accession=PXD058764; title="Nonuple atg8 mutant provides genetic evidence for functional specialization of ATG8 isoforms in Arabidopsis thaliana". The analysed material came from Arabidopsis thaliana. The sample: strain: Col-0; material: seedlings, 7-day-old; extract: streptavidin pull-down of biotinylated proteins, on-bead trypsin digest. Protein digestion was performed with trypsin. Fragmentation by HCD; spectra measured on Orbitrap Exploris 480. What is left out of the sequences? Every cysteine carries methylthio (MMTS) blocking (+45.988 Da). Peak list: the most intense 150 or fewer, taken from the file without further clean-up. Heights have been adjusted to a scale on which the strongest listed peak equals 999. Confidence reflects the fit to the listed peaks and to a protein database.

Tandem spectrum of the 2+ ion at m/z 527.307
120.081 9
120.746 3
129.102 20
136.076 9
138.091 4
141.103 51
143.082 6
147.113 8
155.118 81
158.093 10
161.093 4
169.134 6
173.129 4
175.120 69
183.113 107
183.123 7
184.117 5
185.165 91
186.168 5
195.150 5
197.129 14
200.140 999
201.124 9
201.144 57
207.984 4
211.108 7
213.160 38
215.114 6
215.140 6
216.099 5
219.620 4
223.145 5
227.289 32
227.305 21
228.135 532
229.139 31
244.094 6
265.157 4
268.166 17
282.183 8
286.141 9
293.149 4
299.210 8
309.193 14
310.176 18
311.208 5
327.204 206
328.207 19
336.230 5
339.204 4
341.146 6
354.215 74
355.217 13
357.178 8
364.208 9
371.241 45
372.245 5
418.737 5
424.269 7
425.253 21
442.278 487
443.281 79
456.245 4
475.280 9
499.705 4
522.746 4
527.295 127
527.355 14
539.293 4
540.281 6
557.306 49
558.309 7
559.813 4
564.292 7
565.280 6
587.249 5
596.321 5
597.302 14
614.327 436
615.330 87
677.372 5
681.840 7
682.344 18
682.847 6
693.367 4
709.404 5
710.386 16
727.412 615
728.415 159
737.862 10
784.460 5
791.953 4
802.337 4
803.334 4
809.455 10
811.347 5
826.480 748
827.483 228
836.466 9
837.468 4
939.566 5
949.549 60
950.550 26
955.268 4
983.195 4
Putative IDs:
- NIVIGDAPVR | confident
Calculated monoisotopic mass: 1052.5978 Da; Explained intensity: 87%; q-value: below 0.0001; Neutral mass: 1052.599 Da; Order not shown by the fragments: P8-V9
Fragment annotation: y1 at 175.120, y3 at 371.241, y4 at 442.278, y5 at 557.306, y6 at 614.327, y7 at 727.412, y7++ at 364.208, y8 at 826.480, y9 at 939.566, b2 at 228.135, b3 at 327.204, y1-NH3 at 158.093, y3-NH3 at 354.215, y4-H2O at 424.269, y4-NH3 at 425.253, y5-H2O at 539.293, y5-NH3 at 540.281, y6-H2O at 596.321, y6-NH3 at 597.302, y7-H2O at 709.404, y7-NH3 at 710.386, y8-NH3 at 809.455, b2-NH3 at 211.108, b3-H2O at 309.193, b3-NH3 at 310.176, a2 at 200.140, a3 at 299.210, internal PV-CO at 169.134, internal IV-CO at 185.165, internal PV at 197.129, internal IV at 213.160, internal GDA at 244.094, internal APV at 268.166, internal IGD at 286.141, internal GDAP at 341.146, internal IGDA at 357.178, internal IV-CO M+1 at 186.168, a2 M+1 at 201.144, b2 M+1 at 229.139, b3 M+1 at 328.207, y3-NH3 M+1 at 355.217, y3 M+1 at 372.245, y4 M+1 at 443.281, y5 M+1 at 558.309, y6 M+1 at 615.330, y7 M+1 at 728.415, y8 M+1 at 827.483